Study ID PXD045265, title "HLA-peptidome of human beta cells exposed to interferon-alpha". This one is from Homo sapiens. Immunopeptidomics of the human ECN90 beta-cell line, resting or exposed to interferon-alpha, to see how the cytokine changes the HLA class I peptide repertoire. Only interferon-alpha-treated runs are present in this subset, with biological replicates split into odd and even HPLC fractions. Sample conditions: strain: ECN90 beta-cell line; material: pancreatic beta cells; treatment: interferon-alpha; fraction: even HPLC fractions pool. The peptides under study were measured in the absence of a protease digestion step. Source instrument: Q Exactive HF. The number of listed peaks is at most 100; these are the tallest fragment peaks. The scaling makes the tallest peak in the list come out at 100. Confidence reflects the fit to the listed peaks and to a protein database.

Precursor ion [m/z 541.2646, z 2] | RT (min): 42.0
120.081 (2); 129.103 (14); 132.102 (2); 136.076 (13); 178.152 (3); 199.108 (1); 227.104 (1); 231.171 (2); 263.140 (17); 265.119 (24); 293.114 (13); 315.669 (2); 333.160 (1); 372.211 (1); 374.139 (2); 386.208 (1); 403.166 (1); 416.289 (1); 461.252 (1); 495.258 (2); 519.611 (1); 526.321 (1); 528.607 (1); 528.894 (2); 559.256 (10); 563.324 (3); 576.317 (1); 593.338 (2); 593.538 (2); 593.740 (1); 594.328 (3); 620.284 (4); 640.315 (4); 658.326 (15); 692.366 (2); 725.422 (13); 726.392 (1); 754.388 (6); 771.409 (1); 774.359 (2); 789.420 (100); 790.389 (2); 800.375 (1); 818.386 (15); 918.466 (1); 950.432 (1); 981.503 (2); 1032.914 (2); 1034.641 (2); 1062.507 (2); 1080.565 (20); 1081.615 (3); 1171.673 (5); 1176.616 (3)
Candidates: {"YEPEM(+15.99)GKVI": "very high"}
Modifications: oxidation on M5 | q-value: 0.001 | Taxon: Homo sapiens | Precursor neutral mass: 1080.515 Da | Residues the ladder does not order: G6-K7
Ion assignments:
- y1, 132.102
- Y immonium, 136.076
- int EP-CO, 199.108
- int EP, 227.104
- y2, 231.171
- a2, 265.119
- b2, 293.114
- int M(+15.99)GK, 333.160
- int PEM(+15.99), 374.139
- y7-H2O++, 386.208
- y4, 416.289
- int PEM(+15.99)GK, 559.256
- y5, 563.324
- int PEM(+15.99)GKV, 658.326
- y6, 692.366
- y7-CH4SO, 725.422
- y7-H2O, 771.409
- y7, 789.420
- y8, 918.466
- b8, 950.432